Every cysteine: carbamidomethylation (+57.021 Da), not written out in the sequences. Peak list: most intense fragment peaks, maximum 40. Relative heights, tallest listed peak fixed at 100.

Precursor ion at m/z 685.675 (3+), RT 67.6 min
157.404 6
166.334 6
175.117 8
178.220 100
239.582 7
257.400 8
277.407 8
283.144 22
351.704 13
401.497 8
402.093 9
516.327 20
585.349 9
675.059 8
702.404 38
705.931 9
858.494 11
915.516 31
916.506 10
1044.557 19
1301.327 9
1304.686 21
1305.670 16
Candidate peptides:
- FYGPQGTPYEGGVWK(+114.04)VR - 0.90
Intensity explained: 46%
Backbone bonds with an ion: 7 of 16
What each peak is: 175.117 = y1, 516.327 = y3, 702.404 = y4, 351.704 = y4++, 858.494 = y6, 915.516 = y7, 1044.557 = y8, 1304.686 = y10, 283.144 = a2

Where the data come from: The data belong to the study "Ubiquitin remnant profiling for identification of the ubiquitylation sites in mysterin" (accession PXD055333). Sample from Homo sapiens. Sample details: strain: HEK293T; material: cells; genotype: mysterin RING finger mutant (H4014N) overexpression; extract: K-ε-GG ubiquitin remnant peptide enrichment. Proteolytic enzyme: trypsin. Spectra from Orbitrap Fusion Lumos, fragmentation method HCD.